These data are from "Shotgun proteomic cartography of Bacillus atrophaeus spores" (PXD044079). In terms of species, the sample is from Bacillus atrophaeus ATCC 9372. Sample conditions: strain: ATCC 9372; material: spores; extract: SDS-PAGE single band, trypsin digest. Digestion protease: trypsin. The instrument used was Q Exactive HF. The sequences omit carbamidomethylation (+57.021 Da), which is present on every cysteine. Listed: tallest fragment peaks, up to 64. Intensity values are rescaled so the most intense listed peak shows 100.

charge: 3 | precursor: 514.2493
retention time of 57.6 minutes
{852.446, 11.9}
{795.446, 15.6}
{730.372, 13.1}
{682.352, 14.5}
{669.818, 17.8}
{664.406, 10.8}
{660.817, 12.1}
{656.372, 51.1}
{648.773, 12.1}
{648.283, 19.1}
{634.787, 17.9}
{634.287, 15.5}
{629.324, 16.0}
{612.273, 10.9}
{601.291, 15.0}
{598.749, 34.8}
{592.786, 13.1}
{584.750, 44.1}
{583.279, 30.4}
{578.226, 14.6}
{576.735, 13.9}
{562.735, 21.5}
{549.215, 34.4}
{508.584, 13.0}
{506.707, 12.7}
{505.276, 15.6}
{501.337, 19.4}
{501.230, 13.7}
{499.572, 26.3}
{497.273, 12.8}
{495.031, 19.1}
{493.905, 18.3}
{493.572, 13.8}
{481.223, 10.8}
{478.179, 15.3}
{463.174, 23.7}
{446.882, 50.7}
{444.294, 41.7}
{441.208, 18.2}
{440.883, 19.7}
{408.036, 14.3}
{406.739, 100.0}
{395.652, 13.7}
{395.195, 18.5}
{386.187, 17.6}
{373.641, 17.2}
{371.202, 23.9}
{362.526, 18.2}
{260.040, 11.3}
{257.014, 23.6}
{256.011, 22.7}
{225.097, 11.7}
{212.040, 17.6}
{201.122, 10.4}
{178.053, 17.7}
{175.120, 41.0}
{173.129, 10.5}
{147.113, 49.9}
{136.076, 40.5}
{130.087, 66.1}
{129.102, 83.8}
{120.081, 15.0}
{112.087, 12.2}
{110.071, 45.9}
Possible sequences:
#1 TTHSIPDSYGVVVK and a calcium ion in place of two protons (+37.947 Da), position not fixed by the fragments	0.90
Protein: Ribonuclease J (rnj, A0ABM5LVU7); Protein positions: 140-153; Precursor neutral mass: 1539.726 Da
Labelled peaks:
{852.446, 11.9} "unknown"
{795.446, 15.6} "unknown"
{730.372, 13.1} "unknown"
{682.352, 14.5} "unknown"
{669.818, 17.8} "y12++"
{664.406, 10.8} "y6"
{660.817, 12.1} "y12-H2O++"
{656.372, 51.1} "unknown"
{648.773, 12.1} "unknown"
{648.283, 19.1} "b12++"
{634.787, 17.9} "unknown"
{634.287, 15.5} "unknown"
{629.324, 16.0} "unknown"
{612.273, 10.9} "unknown"
{601.291, 15.0} "y11++"
{598.749, 34.8} "b11++"
{592.786, 13.1} "y11-NH3++"
{584.750, 44.1} "unknown"
{583.279, 30.4} "unknown"
{578.226, 14.6} "unknown"
{576.735, 13.9} "unknown"
{562.735, 21.5} "unknown"
{549.215, 34.4} "b10++"
{508.584, 13.0} "unknown"
{506.707, 12.7} "unknown"
{505.276, 15.6} "unknown"
{501.337, 19.4} "y5"
{501.230, 13.7} "y9++"
{499.572, 26.3} "unknown"
{497.273, 12.8} "unknown"
{495.031, 19.1} "unknown"
{493.905, 18.3} "unknown"
{493.572, 13.8} "unknown"
{481.223, 10.8} "unknown"
{478.179, 15.3} "unknown"
{463.174, 23.7} "unknown"
{446.882, 50.7} "y12+++"
{444.294, 41.7} "unknown"
{441.208, 18.2} "unknown"
{440.883, 19.7} "unknown"
{408.036, 14.3} "unknown"
{406.739, 100.0} "unknown"
{395.652, 13.7} "b7++"
{395.195, 18.5} "unknown"
{386.187, 17.6} "unknown"
{373.641, 17.2} "unknown"
{371.202, 23.9} "unknown"
{362.526, 18.2} "unknown"
{260.040, 11.3} "unknown"
{257.014, 23.6} "unknown"
{256.011, 22.7} "unknown"
{225.097, 11.7} "unknown"
{212.040, 17.6} "unknown"
{201.122, 10.4} "unknown"
{178.053, 17.7} "unknown"
{175.120, 41.0} "unknown"
{173.129, 10.5} "y3++"
{147.113, 49.9} "y1"
{136.076, 40.5} "Imm-Y"
{130.087, 66.1} "y1-NH3"
{129.102, 83.8} "y1-H2O"
{120.081, 15.0} "unknown"
{112.087, 12.2} "unknown"
{110.071, 45.9} "Imm-H"